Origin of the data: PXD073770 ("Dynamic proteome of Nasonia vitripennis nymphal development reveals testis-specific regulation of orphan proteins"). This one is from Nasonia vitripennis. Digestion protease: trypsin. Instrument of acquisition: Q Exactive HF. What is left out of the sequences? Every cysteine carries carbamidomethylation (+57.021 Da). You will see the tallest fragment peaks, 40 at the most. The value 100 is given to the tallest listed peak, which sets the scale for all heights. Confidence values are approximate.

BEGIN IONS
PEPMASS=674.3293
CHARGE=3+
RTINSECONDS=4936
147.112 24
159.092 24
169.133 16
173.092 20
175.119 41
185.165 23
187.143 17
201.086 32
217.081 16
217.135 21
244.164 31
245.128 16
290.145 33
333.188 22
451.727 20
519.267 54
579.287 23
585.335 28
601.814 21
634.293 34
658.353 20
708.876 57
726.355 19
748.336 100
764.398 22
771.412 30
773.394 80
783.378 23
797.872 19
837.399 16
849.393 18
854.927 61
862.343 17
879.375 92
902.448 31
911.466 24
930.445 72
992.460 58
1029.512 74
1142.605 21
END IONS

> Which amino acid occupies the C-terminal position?
Arginine, R.

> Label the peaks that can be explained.
159.092 Imm-W
175.119 y1
290.145 b5^2
333.188 y3
519.267 y4
579.287 b5
634.293 y5
726.355 b6
748.336 y6
783.378 b7
862.343 y7-NH3
879.375 y7
902.448 a8
930.445 b8
992.460 y8
1029.512 b9
1142.605 b10

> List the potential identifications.
AQEHIFGFVLMNDWSAR (confident, 99%)

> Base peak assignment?
The ion y6 accounts for m/z 748.336: the last 6 residues (NDWSAR), charge 1+.